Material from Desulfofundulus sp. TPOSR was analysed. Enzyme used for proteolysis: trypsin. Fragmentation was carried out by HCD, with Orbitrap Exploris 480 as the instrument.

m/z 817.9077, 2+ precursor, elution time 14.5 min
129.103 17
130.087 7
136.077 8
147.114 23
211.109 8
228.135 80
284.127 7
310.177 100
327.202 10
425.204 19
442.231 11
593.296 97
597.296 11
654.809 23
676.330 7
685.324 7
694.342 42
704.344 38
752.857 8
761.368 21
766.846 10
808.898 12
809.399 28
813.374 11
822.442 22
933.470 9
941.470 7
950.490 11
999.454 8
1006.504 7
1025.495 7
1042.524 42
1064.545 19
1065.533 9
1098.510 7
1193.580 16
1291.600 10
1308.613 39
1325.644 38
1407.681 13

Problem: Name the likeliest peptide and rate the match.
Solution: LNVDENQKTPADYK (near certain, 99%)

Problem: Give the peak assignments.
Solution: 129.103 is y1-H2O, 130.087 is y1-NH3, 136.077 is Imm-Y, 147.114 is y1, 211.109 is b2-NH3, 228.135 is b2, 284.127 is internal-PAD, 310.177 is y2, 327.202 is b3, 425.204 is y3, 442.231 is b4, 593.296 is y5, 597.296 is y10++, 654.809 is y11++, 676.330 is y6-H2O, 685.324 is b6, 694.342 is y6, 704.344 is y12++, 752.857 is y13-NH3++, 761.368 is y13++, 808.898 is parent-H2O++, 809.399 is parent-NH3++, 813.374 is b7, 822.442 is y7, 933.470 is y8-NH3, 941.470 is b8, 950.490 is y8, 1025.495 is b9-NH3, 1042.524 is b9, 1064.545 is y9, 1193.580 is y10, 1291.600 is y11-NH3, 1308.613 is y11, 1325.644 is b12, 1407.681 is y12

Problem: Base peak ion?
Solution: m/z 310.177 is due to y2, that is, the last 2 residues (YK), charge 1+.